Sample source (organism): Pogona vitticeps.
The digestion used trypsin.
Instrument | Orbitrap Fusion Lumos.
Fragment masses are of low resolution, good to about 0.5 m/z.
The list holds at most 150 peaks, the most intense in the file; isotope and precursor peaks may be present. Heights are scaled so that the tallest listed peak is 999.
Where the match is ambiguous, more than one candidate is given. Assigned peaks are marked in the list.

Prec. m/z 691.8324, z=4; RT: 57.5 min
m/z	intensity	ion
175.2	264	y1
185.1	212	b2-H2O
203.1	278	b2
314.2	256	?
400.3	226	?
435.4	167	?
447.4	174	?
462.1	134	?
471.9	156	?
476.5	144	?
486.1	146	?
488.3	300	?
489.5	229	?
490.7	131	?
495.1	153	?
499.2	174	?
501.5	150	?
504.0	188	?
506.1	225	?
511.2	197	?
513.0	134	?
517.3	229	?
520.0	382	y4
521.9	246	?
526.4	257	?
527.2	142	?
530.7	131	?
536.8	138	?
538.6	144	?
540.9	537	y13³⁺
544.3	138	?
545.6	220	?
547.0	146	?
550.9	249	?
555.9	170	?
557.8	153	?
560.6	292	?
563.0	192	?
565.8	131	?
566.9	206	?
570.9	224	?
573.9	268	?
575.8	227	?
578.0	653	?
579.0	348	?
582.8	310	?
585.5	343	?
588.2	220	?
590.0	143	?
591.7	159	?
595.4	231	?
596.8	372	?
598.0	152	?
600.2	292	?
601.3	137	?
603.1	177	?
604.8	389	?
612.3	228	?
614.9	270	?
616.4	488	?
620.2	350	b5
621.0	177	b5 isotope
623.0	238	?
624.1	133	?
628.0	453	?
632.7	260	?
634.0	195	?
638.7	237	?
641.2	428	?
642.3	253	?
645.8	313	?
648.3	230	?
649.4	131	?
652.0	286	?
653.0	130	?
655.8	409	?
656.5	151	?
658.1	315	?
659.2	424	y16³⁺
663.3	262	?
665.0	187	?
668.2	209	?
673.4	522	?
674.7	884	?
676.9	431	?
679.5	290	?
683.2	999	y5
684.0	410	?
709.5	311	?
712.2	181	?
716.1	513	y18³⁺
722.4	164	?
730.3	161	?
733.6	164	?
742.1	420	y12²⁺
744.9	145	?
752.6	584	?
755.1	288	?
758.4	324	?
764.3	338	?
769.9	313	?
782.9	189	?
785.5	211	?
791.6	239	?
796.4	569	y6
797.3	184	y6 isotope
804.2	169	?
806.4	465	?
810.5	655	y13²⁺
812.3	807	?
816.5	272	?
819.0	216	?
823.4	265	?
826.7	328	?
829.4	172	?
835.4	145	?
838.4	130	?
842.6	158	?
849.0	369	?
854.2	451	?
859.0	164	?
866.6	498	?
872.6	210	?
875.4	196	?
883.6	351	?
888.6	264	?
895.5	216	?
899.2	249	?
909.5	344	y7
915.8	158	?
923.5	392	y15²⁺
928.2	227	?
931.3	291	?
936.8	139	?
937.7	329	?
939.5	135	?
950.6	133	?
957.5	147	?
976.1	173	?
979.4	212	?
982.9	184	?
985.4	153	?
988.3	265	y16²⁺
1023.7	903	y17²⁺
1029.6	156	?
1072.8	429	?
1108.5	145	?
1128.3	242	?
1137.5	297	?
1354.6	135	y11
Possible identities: {"TTEC(+57.02)QVAELIHQDDSKILYC(+57.02)NAR": 0.99}
Elemental formula: C115H186N34O41S2
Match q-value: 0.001
Organism: Pogona vitticeps
Observed mass: 2763.300 Da
Residues the ladder does not order: E3-Q5, D13-K16, C20-A22